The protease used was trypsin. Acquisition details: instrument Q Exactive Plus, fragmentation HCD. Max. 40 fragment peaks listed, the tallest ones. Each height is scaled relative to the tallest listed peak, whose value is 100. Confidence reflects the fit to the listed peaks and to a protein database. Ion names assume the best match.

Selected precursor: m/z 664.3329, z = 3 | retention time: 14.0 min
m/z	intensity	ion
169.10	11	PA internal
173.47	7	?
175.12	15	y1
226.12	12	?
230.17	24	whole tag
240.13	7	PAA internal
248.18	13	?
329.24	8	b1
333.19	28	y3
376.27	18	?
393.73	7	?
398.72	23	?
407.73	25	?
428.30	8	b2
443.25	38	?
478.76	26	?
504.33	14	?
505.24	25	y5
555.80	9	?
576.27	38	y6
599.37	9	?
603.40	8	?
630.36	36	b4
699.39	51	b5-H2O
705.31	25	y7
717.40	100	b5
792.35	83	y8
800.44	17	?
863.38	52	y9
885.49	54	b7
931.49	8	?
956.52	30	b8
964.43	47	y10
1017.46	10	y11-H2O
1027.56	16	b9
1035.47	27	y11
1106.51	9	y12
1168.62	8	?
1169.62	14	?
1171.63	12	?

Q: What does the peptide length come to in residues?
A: 19 residues long.

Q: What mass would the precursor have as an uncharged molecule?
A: (m/z − 1.00728) × 3 = 1989.977 Da.

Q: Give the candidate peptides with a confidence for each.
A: (tmt)-VVSDSPAAATASEAGDSAR
Probability correct: 99%

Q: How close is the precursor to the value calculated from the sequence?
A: Calculated m/z 664.3341 implies an error of -1.9 ppm.

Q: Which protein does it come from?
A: Arylalkylamine N-acetyltransferase-like protein (CTHT_0029640, G0S8E9, Chaetomium thermophilum), residues 2 to 20.

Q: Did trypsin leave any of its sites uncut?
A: None present.

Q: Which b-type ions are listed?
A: b1, b2, b4, b5, b7, b8 and b9.